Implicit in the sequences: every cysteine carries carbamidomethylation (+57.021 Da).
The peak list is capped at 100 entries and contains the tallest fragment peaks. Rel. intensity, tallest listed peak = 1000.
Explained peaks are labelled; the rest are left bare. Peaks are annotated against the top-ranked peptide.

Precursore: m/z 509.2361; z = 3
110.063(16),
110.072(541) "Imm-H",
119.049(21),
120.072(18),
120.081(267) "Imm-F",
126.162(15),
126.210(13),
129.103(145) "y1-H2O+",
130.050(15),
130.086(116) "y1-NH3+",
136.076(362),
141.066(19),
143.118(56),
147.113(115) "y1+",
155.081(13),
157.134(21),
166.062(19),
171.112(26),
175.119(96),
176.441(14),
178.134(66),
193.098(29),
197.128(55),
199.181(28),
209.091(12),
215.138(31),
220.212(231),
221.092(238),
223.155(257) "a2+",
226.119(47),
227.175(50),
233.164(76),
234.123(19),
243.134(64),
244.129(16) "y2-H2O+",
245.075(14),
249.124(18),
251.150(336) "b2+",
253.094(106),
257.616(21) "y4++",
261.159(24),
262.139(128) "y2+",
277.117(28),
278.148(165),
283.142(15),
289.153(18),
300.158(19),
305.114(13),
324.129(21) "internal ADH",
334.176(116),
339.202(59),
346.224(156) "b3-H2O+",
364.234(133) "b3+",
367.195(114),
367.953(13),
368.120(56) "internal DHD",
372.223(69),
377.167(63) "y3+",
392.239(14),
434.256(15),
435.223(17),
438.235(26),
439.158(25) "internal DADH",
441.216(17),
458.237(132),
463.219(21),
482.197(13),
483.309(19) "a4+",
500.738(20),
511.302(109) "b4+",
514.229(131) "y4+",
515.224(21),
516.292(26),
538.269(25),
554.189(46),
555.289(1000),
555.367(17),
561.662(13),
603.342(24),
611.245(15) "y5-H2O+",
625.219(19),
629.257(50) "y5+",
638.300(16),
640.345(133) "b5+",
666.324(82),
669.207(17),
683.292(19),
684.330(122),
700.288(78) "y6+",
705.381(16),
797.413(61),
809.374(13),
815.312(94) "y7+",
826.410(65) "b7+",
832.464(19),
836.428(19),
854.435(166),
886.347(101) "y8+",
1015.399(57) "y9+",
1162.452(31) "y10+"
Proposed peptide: HLLFEADADHDDK [0.99]
Mods: none
Elemental formula: C66H96N18O24
Monoisotopic mass: 1524.6845 Da
Explained intensity: 42%
Bond coverage: 11 of 12
Protein match: Reticulocalbin-3 (scf, Q9W0H8)
Location: 286-298
Protein's organism: Drosophila melanogaster
Order not shown by the fragments: H1-L2
Probably mixed in: YGLEPPGER (2+, m/z 509.25): 175.119 (y1+), 221.092 (b2+), 334.176 (b3+), 458.237 (y4+), 463.219 (b4+), 555.289 (y5+), 684.330 (y6+), 797.413 (y7+), 854.435 (y8+)

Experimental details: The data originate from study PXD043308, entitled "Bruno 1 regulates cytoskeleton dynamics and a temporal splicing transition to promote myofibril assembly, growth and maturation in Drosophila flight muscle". The sample was sourced from Drosophila melanogaster. The sample: material: flight muscle. The proteins were cleaved with trypsin. Peptides were fragmented with HCD and the spectra were recorded on Q Exactive HF.